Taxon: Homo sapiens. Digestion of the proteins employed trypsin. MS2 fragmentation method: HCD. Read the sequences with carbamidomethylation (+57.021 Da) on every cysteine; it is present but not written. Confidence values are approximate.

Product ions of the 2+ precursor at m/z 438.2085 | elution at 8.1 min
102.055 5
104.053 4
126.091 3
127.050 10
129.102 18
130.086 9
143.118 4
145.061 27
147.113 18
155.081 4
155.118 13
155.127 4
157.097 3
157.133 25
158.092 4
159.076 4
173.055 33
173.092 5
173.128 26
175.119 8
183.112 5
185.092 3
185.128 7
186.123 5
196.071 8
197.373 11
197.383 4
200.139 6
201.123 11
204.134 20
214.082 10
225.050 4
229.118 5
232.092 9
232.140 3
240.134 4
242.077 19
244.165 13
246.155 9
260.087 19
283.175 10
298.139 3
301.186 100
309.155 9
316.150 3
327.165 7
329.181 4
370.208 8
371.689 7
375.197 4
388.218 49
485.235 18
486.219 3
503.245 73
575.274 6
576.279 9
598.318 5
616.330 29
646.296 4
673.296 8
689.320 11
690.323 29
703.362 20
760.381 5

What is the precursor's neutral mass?
Mass (neutral) 874.402 Da, computed as (m/z − 1.00728) × 2.

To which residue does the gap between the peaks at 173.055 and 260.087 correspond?
gap=87.032; residue=serine (S); residue mass=87.032

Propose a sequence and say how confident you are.
N[Deamidated]GSLDSPGK
Match confidence: high, 99%
Close rivals: none close

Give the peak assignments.
129.102 y1-18, 130.086 y1-17, 145.061 a2, 147.113 y1, 155.081 internal PG, 157.097 internal SP-28, 173.055 b2, 173.128 internal SL-28, 183.112 internal SL-18, 185.092 internal SP, 186.123 y2-18, 201.123 internal SL, 204.134 y2, 229.118 internal LD, 232.092 a3, 242.077 b3-18, 260.087 b3, 283.175 y3-18, 298.139 internal SLD-18, 301.186 y3, 316.150 internal SLD, 370.208 y4-18, 371.689 y8-18^2+, 388.218 y4, 485.235 y5-18, 486.219 y5-17, 503.245 y5, 598.318 y6-18, 616.330 y6, 703.362 y7, 760.381 y8

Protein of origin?
Nuclear migration protein nudC (NUDC, Q9Y266), residues 134 to 142.